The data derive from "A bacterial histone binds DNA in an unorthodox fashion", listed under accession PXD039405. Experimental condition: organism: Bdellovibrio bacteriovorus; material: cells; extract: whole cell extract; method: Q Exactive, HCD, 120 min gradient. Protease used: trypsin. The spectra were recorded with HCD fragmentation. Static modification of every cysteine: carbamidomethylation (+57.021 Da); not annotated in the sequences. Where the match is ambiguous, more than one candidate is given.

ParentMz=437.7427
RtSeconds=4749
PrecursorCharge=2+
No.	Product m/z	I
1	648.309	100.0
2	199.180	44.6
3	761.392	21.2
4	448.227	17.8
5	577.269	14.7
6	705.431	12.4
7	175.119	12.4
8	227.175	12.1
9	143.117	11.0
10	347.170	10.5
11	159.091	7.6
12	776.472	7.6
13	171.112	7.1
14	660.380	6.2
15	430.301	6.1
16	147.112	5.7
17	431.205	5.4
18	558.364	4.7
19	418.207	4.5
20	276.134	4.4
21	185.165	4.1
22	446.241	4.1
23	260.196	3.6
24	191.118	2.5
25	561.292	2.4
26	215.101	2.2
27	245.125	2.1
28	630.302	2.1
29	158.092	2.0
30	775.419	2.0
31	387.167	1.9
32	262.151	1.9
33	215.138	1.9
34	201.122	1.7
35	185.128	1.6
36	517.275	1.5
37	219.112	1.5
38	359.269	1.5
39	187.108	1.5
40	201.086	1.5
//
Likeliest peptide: LLAEWSR - 99%
Mass error: -0.0 ppm
Matched intensity: 69%
Cleavages seen: 6 of 6
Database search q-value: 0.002
Protein's organism: Bdellovibrio bacteriovorus
What each peak is: 175.119 (y1), 262.151 (y2), 448.227 (y3), 577.269 (y4), 648.309 (y5), 761.392 (y6), 227.175 (b2), 158.092 (y1-NH3), 245.125 (y2-NH3), 431.205 (y3-NH3), 630.302 (y5-H2O), 199.180 (a2), 185.128 (int. LA), 201.086 (int. AE), 387.167 (int. AEW), 159.091 (W immonium)